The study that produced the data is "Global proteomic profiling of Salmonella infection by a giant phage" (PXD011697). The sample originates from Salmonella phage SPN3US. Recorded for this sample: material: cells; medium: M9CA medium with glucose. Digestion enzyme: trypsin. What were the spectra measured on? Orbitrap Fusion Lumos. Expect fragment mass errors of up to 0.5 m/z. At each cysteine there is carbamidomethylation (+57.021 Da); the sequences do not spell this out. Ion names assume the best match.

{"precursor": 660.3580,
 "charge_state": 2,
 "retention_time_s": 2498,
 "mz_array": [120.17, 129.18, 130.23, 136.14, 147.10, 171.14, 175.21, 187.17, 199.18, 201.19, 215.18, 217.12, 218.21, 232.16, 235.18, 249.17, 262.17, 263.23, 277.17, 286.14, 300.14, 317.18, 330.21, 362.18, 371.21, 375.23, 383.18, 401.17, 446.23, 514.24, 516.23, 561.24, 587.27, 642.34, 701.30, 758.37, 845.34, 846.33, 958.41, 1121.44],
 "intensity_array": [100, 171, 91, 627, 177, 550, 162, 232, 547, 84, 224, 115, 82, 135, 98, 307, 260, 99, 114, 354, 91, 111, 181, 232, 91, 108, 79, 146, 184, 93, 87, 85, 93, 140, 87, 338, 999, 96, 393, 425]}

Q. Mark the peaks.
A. 136.14 is imm(Y) | 171.14 is a2 | 175.21 is y1 | 199.18 is b2 | 215.18 is y2-NH3 | 232.16 is y2 | 362.18 is b3 | 561.24 is y10++ | 587.27 is y5 | 701.30 is y6 | 758.37 is y7 | 845.34 is y8 | 846.33 is y8 M+1 | 958.41 is y9 | 1121.44 is y10

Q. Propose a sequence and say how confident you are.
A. VVYLSGNQNIGR
Reliability: 99%